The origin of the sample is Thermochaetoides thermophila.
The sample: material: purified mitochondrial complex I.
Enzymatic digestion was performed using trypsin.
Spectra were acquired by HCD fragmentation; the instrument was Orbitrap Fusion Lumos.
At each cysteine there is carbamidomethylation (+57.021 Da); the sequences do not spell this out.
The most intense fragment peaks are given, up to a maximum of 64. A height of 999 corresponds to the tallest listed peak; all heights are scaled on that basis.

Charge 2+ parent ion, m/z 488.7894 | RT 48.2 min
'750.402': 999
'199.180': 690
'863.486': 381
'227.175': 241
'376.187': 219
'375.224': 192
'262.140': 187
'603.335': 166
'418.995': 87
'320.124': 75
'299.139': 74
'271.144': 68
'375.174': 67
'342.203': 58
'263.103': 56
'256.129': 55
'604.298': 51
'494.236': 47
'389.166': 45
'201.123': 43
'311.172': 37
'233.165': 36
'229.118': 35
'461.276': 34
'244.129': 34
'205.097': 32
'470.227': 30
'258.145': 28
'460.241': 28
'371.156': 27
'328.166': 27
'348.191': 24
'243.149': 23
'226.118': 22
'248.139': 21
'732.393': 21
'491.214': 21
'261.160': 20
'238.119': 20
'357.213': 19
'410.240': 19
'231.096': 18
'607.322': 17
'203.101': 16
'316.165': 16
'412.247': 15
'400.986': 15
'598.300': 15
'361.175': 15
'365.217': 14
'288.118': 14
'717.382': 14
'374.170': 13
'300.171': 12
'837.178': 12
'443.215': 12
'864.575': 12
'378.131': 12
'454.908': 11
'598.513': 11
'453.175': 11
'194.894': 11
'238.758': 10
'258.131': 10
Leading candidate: ILFDILDK - 99%
Modifications: none; Formula: C47H77N9O13; Theoretical neutral mass: 975.5641 Da; Mass error: +0.2 ppm; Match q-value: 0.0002; Source protein: Kynurenine 3-monooxygenase (BNA4, G0S2M8); Organism: Chaetomium thermophilum; Order not shown by the fragments: D4-I5, D7-K8
Annotation: 262.140 y2 | 375.224 y3 | 603.335 y5 | 750.402 y6 | 863.486 y7 | 227.175 b2 | 244.129 y2-H2O | 357.213 y3-H2O | 732.393 y6-H2O | 199.180 a2 | 201.123 internal-DI-CO | 229.118 internal-DI | 233.165 internal-LF-CO | 261.160 internal-LF | 263.103 internal-FD | 342.203 internal-DIL | 376.187 internal-LFD